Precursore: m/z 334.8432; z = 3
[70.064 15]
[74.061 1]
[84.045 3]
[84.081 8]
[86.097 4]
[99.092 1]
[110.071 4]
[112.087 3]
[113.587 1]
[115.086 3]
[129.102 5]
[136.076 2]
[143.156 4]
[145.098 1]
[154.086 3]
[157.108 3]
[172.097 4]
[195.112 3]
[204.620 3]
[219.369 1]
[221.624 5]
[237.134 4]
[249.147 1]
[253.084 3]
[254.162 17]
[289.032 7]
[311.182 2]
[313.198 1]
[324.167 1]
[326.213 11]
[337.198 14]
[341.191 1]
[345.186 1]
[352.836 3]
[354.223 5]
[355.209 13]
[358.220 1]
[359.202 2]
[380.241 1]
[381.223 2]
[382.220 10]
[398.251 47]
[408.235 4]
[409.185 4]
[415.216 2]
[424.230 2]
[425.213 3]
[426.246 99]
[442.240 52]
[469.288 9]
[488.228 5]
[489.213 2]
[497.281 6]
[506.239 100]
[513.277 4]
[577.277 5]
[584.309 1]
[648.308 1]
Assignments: 253.084 = y2 | 409.185 = y3 | 506.239 = y4 | 577.277 = y5 | 648.308 = y6 | 254.162 = b2 | 355.209 = b3 | 426.246 = b4 | 497.281 = b5 | 249.147 = b5++ | 345.186 = y3-CH4SO | 442.240 = y4-CH4SO | 488.228 = y4-H2O | 489.213 = y4-NH3 | 513.277 = y5-CH4SO | 237.134 = b2-NH3 | 337.198 = b3-H2O | 408.235 = b4-H2O | 204.620 = b4-H2O++ | 398.251 = a4 | 469.288 = a5 | 341.191 = PRS internal | 70.064 = imm P | 74.061 = imm T | 112.087 = imm R-NH3
Interpretation: RPTAAPRSM(ox) - almost certain, 99%
Modified residues: oxidation on M9; Chemical formula: C40H71N15O13S; Monoisotopic mass: 1001.5076 Da; Precursor mass error: +0.1 ppm; Intensity explained: 79%; Backbone bonds with an ion: 6 of 8; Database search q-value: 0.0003; Taxon: Homo sapiens; Precursor neutral mass: 1001.508 Da; Order not shown by the fragments: R1-P2, S8-M9

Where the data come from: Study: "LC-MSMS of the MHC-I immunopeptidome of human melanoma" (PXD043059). The analysed material came from Homo sapiens. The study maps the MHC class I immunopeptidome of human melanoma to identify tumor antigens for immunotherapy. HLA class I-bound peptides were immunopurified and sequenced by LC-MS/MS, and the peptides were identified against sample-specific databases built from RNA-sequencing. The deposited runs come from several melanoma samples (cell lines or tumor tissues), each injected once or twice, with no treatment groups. Sample conditions: extract: MHC class I immunoprecipitated peptides. No protease step here; the peptides were measured undigested. The instrument was orbitrap.